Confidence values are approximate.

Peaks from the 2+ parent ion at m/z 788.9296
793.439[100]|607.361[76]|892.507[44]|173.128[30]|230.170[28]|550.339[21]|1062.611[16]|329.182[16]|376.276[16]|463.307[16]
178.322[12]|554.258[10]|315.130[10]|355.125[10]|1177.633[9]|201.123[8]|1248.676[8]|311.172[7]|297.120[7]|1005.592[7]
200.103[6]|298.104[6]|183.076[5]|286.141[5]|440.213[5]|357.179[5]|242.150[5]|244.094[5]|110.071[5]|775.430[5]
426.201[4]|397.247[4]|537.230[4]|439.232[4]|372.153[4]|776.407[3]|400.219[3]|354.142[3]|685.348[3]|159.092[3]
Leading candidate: SIQADGLVWGSSK(tmt)
Confidence in the match: firm
Modified residues: a TMT 6/10/11-plex tag on K13
Chemical formula: C67[13C]4H114N17[15N]O22
Calculated mass: 1575.8460 Da
Intensity explained: 87%
Bonds covered: 11 of 12
Protein match: Elongation factor 1-beta (EEF1B2, P24534)
Protein positions: 164-176
Species: Homo sapiens
Ion assignments: immonium W = 159.092, a2+ = 173.128, internal-QA = 200.103, b2+ = 201.123, intact tag = 230.170, internal-IQ = 242.150, internal-ADG = 244.094, internal-DGL = 286.141, b3-H2O+ = 311.172, internal-QAD = 315.130, b3+ = 329.182, internal-ADGL = 357.179, internal-QADG = 372.153, y1+ = 376.276, b4+ = 400.219, y2+ = 463.307, y3+ = 550.339, b6-H2O+ = 554.258, y4+ = 607.361, b7+ = 685.348, y5-H2O+ = 775.430, y5-NH3+ = 776.407, y5+ = 793.439, y6+ = 892.507, y7+ = 1005.592, y8+ = 1062.611, y9+ = 1177.633, y10+ = 1248.676

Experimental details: The specimen is from Homo sapiens. The sample: material: cultured cells. Proteins were subjected to digestion with trypsin. Fragmentation was carried out by HCD, with Orbitrap Fusion Lumos as the instrument.